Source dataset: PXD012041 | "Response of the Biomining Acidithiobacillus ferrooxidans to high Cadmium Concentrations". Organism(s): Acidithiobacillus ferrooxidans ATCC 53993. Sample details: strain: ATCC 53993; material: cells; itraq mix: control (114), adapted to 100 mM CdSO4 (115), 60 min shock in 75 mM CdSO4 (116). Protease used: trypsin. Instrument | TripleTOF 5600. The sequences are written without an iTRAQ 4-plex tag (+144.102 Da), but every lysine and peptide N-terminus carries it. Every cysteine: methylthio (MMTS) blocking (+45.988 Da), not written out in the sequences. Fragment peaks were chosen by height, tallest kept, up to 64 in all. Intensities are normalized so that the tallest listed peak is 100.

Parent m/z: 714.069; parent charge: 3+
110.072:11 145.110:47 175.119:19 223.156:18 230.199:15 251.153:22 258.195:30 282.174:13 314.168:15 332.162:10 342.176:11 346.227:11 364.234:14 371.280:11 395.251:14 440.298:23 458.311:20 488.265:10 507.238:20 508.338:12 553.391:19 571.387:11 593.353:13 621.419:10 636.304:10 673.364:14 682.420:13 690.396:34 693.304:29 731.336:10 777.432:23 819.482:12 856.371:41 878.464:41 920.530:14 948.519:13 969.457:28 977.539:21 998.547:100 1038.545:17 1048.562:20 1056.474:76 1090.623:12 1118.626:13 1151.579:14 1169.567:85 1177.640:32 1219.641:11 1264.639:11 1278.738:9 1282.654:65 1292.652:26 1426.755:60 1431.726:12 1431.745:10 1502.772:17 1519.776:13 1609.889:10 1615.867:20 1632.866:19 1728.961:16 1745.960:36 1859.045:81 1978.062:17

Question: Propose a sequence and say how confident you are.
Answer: {"HLILARDEAVTSPSFLAR": "99%"}

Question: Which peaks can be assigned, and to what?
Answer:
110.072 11 imm H
145.110 47 tag ion
175.119 19 y1
223.156 18 ?
230.199 15 ?
251.153 22 ?
258.195 30 ?
282.174 13 ?
314.168 15 ?
332.162 10 int. PSF
342.176 11 ?
346.227 11 ?
364.234 14 ?
371.280 11 ?
395.251 14 b2
440.298 23 ?
458.311 20 ?
488.265 10 ?
507.238 20 ?
508.338 12 b3
553.391 19 ?
571.387 11 ?
593.353 13 ?
621.419 10 b4
636.304 10 ?
673.364 14 y6-NH3
682.420 13 ?
690.396 34 y6
693.304 29 ?
731.336 10 ?
777.432 23 y7
819.482 12 ?
856.371 41 ?
878.464 41 y8
920.530 14 ?
948.519 13 ?
969.457 28 ?
977.539 21 y9
998.547 100 ?
1038.545 17 ?
1048.562 20 y10
1056.474 76 ?
1090.623 12 ?
1118.626 13 ?
1151.579 14 ?
1169.567 85 ?
1177.640 32 y11
1219.641 11 ?
1264.639 11 ?
1278.738 9 ?
1282.654 65 ?
1292.652 26 y12
1426.755 60 ?
1431.726 12 y13-NH3
1431.745 10 ?
1502.772 17 y14-NH3
1519.776 13 y14
1609.889 10 ?
1615.867 20 y15-NH3
1632.866 19 y15
1728.961 16 y16-NH3
1745.960 36 y16
1859.045 81 y17
1978.062 17 ?

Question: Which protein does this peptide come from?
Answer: Small ribosomal subunit protein bS6 (rpsF, B5EPA0), residues 87 to 104.

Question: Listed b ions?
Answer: b2, b3 and b4.

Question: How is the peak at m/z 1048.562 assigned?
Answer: m/z 1048.562 corresponds to y10, i.e. the last 10 residues (AVTSPSFLAR), charge 1+.